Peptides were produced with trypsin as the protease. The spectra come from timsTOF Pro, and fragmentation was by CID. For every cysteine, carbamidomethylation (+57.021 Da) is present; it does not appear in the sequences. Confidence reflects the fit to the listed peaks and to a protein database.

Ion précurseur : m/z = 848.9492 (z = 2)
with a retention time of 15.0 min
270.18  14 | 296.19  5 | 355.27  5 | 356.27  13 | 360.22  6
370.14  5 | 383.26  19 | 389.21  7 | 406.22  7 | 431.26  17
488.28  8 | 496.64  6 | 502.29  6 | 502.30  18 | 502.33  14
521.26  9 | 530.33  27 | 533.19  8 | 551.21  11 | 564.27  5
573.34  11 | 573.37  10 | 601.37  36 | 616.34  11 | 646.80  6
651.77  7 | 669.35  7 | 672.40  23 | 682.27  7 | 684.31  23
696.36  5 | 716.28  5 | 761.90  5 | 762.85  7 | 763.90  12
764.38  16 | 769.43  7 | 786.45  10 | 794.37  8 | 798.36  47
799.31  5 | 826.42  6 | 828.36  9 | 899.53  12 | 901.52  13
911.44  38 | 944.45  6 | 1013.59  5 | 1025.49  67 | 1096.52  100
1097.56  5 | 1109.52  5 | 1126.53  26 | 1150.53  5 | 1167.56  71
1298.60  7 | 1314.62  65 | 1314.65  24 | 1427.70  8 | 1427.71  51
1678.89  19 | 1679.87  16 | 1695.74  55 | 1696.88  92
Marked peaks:
ion	m/z
y(4)	406.22
y(5) +D	521.26
y(6) +Y	684.31
y(7) +N	798.36
y(8) +I	911.44
y(9) +N	1025.49
y(10) +A	1096.52
y(11) +A	1167.56
y(12) +F	1314.62
y(13) +I	1427.71
y(14)++ +V	763.90
b(3) +VAV	270.18
b(4) +I	383.26
b(5) +F	530.33
b(6) +A	601.37
b(7) +A	672.40
b(8) +N	786.45
b(9) +I	899.53
b(10) +N	1013.59
y(11)-NH3	1150.53
b(8)-NH3	769.43
a(4)	355.27
a(5)	502.33
a(6)	573.37
parent	1696.88
internal-AVIF	431.26
Rank 1: VAVIFAANINYDTGTK - high
Modifications: none; Intensity explained: 66%; Measured neutral mass: 1695.884 Da; Specificity: one end was not made by the enzyme; Order not shown by the fragments: V1-A2, T13-K16